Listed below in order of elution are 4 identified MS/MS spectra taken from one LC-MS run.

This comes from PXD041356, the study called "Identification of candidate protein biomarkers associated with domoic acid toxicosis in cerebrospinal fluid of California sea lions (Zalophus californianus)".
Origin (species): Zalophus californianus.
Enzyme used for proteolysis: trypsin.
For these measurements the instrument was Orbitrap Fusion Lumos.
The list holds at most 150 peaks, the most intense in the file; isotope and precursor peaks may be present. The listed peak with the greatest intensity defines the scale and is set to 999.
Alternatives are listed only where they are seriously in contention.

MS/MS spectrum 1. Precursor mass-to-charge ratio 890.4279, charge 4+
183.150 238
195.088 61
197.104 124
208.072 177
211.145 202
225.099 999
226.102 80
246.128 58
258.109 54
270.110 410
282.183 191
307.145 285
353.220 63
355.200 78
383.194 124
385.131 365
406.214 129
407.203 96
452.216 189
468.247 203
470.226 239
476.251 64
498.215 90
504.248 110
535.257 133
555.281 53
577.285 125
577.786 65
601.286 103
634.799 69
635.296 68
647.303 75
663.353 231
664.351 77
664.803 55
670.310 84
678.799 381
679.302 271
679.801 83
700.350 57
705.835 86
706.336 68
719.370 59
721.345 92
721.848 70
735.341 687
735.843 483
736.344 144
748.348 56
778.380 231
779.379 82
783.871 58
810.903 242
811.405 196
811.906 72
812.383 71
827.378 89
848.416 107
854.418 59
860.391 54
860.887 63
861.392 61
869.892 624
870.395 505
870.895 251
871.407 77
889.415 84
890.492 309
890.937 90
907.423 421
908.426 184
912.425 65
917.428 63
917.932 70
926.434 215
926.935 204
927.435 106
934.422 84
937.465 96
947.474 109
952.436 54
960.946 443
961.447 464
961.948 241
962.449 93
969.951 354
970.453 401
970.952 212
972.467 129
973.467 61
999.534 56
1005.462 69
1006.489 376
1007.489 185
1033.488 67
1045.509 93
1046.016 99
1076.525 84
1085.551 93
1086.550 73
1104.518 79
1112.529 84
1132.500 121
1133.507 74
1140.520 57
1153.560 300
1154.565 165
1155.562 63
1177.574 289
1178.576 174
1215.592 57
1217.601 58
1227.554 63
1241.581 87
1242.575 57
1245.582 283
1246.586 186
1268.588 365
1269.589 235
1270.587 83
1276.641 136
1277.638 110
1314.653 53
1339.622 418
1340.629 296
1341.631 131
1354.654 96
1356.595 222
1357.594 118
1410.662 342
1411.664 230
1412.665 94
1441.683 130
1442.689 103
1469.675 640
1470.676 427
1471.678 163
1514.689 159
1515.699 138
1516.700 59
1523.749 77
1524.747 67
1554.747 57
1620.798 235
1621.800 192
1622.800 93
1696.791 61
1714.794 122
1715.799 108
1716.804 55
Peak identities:
307.15: y(2) +C[+57.0215]K
406.21: y(3) +V
535.26: y(4) +E
663.35: y(5) +K
778.38: y(6) +D
907.42: y(7) +E
1006.49: y(8) +V
1153.56: y(9) +F
577.29: y(9)++
1268.59: y(10) +D
634.80: y(10)++
1339.62: y(11) +A
670.31: y(11)++
1410.66: y(12) +A
705.84: y(12)++
1523.75: y(13) +L
1620.80: y(14) +P
810.90: y(14)++
854.42: y(15)++ +S
1045.51: y(19)++
225.10: b(2) +SH
385.13: b(3) +C[+57.0215]
498.22: b(4) +L
827.38: b(7) +TEV
1112.53: b(9) +ER
1227.55: b(10) +D
1356.60: b(11) +E
678.80: b(11)++
1469.68: b(12) +L
735.34: b(12)++
783.87: b(13)++ +P
812.38: b(14)++ +G
869.89: b(15)++ +D
926.43: b(16)++ +L
969.95: b(17)++ +S
860.89: b(15)-H2O++
917.43: b(16)-H2O++
960.95: b(17)-H2O++
197.10: a(2)
1441.68: a(12)
183.15: LP-CO internal
211.15: LP internal
258.11: AAD internal
270.11: PGD internal
282.18: PLA internal
353.22: PLAA internal
383.19: LPGD internal
468.25: PLAAD internal
470.23: PGDLS internal
226.10: b(2) M+1
577.79: y(9)++ M+1
635.30: y(10)++ M+1
664.35: y(5) M+1
679.30: b(11)++ M+1
679.80: b(11)++ M+2
706.34: y(12)++ M+1
735.84: b(12)++ M+1
736.34: b(12)++ M+2
779.38: y(6) M+1
811.41: y(14)++ M+1
811.91: y(14)++ M+2
861.39: b(15)-H2O++ M+1
870.40: b(15)++ M+1
870.90: b(15)++ M+2
908.43: y(7) M+1
917.93: b(16)-H2O++ M+1
926.94: b(16)++ M+1
927.44: b(16)++ M+2
961.45: b(17)-H2O++ M+1
961.95: b(17)-H2O++ M+2
962.45: b(17)-H2O++ M+3
970.45: b(17)++ M+1
970.95: b(17)++ M+2
1007.49: y(8) M+1
1046.02: y(19)++ M+1
1154.57: y(9) M+1
1155.56: y(9) M+2
1269.59: y(10) M+1
1270.59: y(10) M+2
1340.63: y(11) M+1
1341.63: y(11) M+2
1357.59: b(11) M+1
1411.66: y(12) M+1
1412.67: y(12) M+2
1442.69: a(12) M+1
1470.68: b(12) M+1
1471.68: b(12) M+2
1524.75: y(13) M+1
1621.80: y(14) M+1
1622.80: y(14) M+2
Interpretation: SHC[+57.0215]LTEVERDELPGDLSPLAADFVEDKEVC[+57.0215]K (confidence 0.99)
Formula: C151H240N40O55S2
Explained intensity: 76%

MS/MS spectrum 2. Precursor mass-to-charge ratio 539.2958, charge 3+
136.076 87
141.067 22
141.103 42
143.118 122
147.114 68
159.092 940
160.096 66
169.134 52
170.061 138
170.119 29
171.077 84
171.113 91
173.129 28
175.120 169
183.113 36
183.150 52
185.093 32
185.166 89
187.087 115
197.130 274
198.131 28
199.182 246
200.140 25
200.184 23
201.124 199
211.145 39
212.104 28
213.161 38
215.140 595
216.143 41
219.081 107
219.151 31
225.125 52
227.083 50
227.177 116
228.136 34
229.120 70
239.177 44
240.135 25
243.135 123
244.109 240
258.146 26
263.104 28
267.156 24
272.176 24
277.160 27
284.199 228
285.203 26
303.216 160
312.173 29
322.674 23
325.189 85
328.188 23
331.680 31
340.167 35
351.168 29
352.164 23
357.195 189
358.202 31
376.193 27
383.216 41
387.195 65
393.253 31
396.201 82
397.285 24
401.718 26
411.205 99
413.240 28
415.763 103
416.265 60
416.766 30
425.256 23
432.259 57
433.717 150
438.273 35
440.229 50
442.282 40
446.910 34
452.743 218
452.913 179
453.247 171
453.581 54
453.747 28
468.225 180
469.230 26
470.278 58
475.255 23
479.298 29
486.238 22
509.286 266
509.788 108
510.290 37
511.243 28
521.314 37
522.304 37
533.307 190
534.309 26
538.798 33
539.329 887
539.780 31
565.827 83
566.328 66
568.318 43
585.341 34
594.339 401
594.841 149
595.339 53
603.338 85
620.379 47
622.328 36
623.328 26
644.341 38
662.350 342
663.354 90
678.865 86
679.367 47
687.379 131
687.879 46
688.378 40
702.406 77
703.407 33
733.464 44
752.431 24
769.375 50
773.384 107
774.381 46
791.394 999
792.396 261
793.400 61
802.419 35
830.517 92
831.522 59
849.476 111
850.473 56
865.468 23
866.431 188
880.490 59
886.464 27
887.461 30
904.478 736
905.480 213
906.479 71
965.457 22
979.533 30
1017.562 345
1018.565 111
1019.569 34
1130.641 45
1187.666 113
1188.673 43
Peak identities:
175.12: y(1) +R
303.22: y(2) +K
432.26: y(3) +E
533.31: y(4) +T
267.16: y(4)++
662.35: y(5) +E
331.68: y(5)++
791.39: y(6) +E
396.20: y(6)++
904.48: y(7) +I
452.74: y(7)++
1017.56: y(8) +L
509.29: y(8)++
1130.64: y(9) +L
565.83: y(9)++
1187.67: y(10) +G
594.34: y(10)++
687.38: y(11)++ +W
243.14: b(2) +EL
486.24: b(4) +WG
285.20: y(2)-H2O
644.34: y(5)-H2O
322.67: y(5)-H2O++
773.38: y(6)-H2O
387.20: y(6)-H2O++
886.46: y(7)-H2O
678.87: y(11)-NH3++
225.13: b(2)-H2O
411.21: b(3)-H2O
468.23: b(4)-H2O
215.14: a(2)
143.12: GL-CO internal
171.11: GL internal
199.18: LL-CO internal
227.18: LL internal
240.14: EK-H2O internal
244.11: WG internal
258.15: EK internal
284.20: GLL internal
357.20: LWG internal
397.29: GLLI internal
470.28: LWGL internal
159.09: imm. W
160.10: imm. W M+1
200.18: LL-CO internal M+1
216.14: a(2) M+1
358.20: LWG internal M+1
453.25: y(7)++ M+1
453.75: y(7)++ M+2
469.23: b(4)-H2O M+1
509.79: y(8)++ M+1
510.29: y(8)++ M+2
534.31: y(4) M+1
566.33: y(9)++ M+1
594.84: y(10)++ M+1
595.34: y(10)++ M+2
663.35: y(5) M+1
679.37: y(11)-NH3++ M+1
687.88: y(11)++ M+1
688.38: y(11)++ M+2
774.38: y(6)-H2O M+1
792.40: y(6) M+1
793.40: y(6) M+2
887.46: y(7)-H2O M+1
905.48: y(7) M+1
906.48: y(7) M+2
1018.57: y(8) M+1
1019.57: y(8) M+2
1188.67: y(10) M+1
Interpretation: ELWGLLIEETEKR (confidence 0.99)
Formula: C73H118N18O23
Explained intensity: 65%

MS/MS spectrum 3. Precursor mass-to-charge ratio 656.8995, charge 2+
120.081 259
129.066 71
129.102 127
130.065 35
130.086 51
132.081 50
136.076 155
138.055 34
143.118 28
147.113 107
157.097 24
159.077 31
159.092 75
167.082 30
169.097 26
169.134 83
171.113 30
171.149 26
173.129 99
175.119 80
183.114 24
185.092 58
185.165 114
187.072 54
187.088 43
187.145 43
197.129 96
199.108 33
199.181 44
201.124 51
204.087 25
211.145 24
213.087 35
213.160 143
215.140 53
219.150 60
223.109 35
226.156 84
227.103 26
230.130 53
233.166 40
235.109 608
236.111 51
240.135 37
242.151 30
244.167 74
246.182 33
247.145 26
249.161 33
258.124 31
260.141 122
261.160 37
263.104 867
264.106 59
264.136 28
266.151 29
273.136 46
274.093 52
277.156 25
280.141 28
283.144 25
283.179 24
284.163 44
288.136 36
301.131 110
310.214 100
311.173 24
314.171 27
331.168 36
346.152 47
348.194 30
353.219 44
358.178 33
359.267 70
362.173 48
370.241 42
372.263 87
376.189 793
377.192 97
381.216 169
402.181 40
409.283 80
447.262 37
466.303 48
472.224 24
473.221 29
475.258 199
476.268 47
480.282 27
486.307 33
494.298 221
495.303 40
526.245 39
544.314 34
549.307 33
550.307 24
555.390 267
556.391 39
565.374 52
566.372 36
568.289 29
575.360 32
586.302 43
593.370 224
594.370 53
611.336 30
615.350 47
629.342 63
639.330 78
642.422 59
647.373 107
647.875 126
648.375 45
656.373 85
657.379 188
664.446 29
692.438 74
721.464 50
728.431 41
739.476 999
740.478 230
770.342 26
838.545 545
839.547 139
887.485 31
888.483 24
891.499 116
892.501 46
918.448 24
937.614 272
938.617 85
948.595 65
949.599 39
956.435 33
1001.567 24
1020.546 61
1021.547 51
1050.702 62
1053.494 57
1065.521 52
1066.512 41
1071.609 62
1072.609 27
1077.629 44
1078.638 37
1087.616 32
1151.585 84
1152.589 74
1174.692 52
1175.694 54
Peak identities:
147.11: y(1) +K
246.18: y(2) +V
359.27: y(3) +L
555.39: y(5) +PV
642.42: y(6) +S
739.48: y(7) +P
370.24: y(7)++
838.55: y(8) +V
937.61: y(9) +V
1050.70: y(10) +L
263.10: b(2) +DF
376.19: b(3) +L
475.26: b(4) +V
129.10: y(1)-H2O
130.09: y(1)-NH3
721.46: y(7)-H2O
358.18: b(3)-H2O
235.11: a(2)
348.19: a(3)
447.26: a(4)
157.10: PS-CO internal
167.08: PS-H2O internal
169.13: VP-CO internal
185.09: PS internal
185.17: LV-CO internal
197.13: VP internal
213.16: LV internal
233.17: FL-CO internal
261.16: FL internal
266.15: VPS-H2O internal
284.16: VPS internal
310.21: PVL internal
381.22: VPSP internal
409.28: LVVP internal
494.30: PSPVL internal
593.37: PSPVLV internal
120.08: imm. F
236.11: a(2) M+1
264.11: b(2) M+1
377.19: b(3) M+1
495.30: PSPVL internal M+1
556.39: y(5) M+1
594.37: PSPVLV internal M+1
740.48: y(7) M+1
839.55: y(8) M+1
938.62: y(9) M+1
Interpretation: DFLVVPSPVLVK (confidence 0.99)
Formula: C64H105N13O16
Explained intensity: 60%

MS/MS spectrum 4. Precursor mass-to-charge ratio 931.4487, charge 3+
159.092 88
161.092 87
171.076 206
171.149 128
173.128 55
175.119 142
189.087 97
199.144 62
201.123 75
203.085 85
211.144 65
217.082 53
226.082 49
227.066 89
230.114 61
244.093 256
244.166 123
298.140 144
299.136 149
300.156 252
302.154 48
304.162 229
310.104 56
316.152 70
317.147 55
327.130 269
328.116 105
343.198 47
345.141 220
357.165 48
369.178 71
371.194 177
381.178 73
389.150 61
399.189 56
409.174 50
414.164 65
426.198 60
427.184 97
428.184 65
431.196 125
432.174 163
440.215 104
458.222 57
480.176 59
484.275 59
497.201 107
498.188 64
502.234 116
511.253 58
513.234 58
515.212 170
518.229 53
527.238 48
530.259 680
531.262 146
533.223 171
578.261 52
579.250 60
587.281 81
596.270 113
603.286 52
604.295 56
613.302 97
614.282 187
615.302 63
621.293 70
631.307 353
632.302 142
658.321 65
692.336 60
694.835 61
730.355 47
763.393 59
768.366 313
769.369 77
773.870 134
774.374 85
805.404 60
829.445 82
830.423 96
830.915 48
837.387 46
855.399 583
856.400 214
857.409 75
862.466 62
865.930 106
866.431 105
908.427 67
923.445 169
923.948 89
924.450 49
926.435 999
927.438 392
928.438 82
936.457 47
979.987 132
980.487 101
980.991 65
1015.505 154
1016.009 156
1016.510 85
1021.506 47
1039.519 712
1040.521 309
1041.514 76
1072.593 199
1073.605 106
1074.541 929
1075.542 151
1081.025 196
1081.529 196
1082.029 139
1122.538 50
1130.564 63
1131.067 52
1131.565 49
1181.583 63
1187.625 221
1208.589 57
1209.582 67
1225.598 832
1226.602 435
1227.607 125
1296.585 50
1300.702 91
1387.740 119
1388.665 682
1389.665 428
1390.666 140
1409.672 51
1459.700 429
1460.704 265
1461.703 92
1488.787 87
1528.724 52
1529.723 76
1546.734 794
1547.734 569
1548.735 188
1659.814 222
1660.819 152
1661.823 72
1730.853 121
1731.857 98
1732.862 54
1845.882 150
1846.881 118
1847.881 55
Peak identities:
175.12: y(1) +R
304.16: y(2) +E
530.26: y(4) +PE
631.31: y(5) +T
768.37: y(6) +H
855.40: y(7) +S
926.44: y(8) +A
1039.52: y(9) +I
1225.60: y(10) +W
613.30: y(10)++
1388.67: y(11) +Y
694.84: y(11)++
1459.70: y(12) +A
730.36: y(12)++
1546.73: y(13) +S
773.87: y(13)++
1659.81: y(14) +L
1730.85: y(15) +A
865.93: y(15)++
1845.88: y(16) +D
923.45: y(16)++
979.99: y(17)++ +L
1015.51: y(18)++ +A
1081.03: y(19)++ +M
1130.56: y(20)++ +V
189.09: b(2) +ST
317.15: b(3) +Q
432.17: b(4) +D
533.22: b(5) +T
513.23: y(4)-NH3
837.39: y(7)-H2O
908.43: y(8)-H2O
1021.51: y(9)-H2O
511.25: y(9)-H2O++
604.30: y(10)-H2O++
1528.72: y(13)-H2O
171.08: b(2)-H2O
299.14: b(3)-H2O
414.16: b(4)-H2O
515.21: b(5)-H2O
614.28: b(6)-H2O
161.09: a(2)
173.13: TV-CO internal
201.12: TV internal
203.09: MA internal
217.08: DT internal
230.11: TQ internal
244.09: QD internal
298.14: DTV-H2O internal
300.16: ALD internal
302.15: VMA internal
316.15: DTV internal
327.13: TQD-H2O internal
343.20: ALSA internal
345.14: TQD internal
371.19: ALDA internal
431.20: MALD internal
159.09: imm. W
531.26: y(4) M+1
769.37: y(6) M+1
774.37: y(13)++ M+1
856.40: y(7) M+1
857.41: y(7) M+2
866.43: y(15)++ M+1
923.95: y(16)++ M+1
924.45: y(16)++ M+2
927.44: y(8) M+1
928.44: y(8) M+2
980.49: y(17)++ M+1
980.99: y(17)++ M+2
1016.01: y(18)++ M+1
1016.51: y(18)++ M+2
1040.52: y(9) M+1
1081.53: y(19)++ M+1
1082.03: y(19)++ M+2
1131.07: y(20)++ M+1
1131.57: y(20)++ M+2
1226.60: y(10) M+1
1227.61: y(10) M+2
1389.67: y(11) M+1
1390.67: y(11) M+2
1460.70: y(12) M+1
1461.70: y(12) M+2
1529.72: y(13)-H2O M+1
1547.73: y(13) M+1
1548.74: y(13) M+2
1660.82: y(14) M+1
1661.82: y(14) M+2
1731.86: y(15) M+1
1732.86: y(15) M+2
1846.88: y(16) M+1
1847.88: y(16) M+2
Interpretation: STQDTVMALDALSAYWIASHTPEER (confidence 0.99)
Formula: C121H186N32O42S
Explained intensity: 76%